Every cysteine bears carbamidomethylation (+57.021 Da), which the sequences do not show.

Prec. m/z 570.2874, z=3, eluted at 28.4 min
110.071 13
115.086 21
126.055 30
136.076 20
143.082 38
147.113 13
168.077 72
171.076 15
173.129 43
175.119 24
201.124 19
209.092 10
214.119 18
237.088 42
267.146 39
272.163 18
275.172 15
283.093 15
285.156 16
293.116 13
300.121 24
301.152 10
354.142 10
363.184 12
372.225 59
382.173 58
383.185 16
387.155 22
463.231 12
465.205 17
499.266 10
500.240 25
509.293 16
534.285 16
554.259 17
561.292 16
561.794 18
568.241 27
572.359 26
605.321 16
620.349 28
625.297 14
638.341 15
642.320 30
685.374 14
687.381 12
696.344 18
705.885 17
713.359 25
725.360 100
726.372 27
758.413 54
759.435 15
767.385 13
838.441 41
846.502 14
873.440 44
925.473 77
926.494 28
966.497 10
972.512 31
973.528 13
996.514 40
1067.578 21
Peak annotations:
ion	m/z
y1	147.11
y2	275.17
y3	372.23
y4	509.29
y6	725.36
y6(2+)	363.18
y7	838.44
y8	925.47
y8(2+)	463.23
y9	996.51
y10(2+)	534.29
y12(2+)	605.32
b1	171.08
b2	300.12
b3	387.16
b4	500.24
b6	642.32
b7	713.36
y11-NH3(2+)	561.29
b2-NH3	283.09
b10-H2O	966.50
a1	143.08
internal AAA	214.12
internal SLA	272.16
internal AAAA	285.16
internal AAAS	301.15
internal SEH	354.14
imm(H)	110.07
y11-NH3(2+)+i	561.79
Ranking: {"(ac)-QESLAAAASISEHPQK": 0.99}
Molecular formula: C72H117N21O27; Calculated monoisotopic mass: 1707.8428 Da; Error: -1.4 ppm; Explained intensity: 46%; Precursor neutral mass: 1707.840 Da

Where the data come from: The sample was taken from Homo sapiens. Digestion protease: trypsin. Fragmentation = HCD.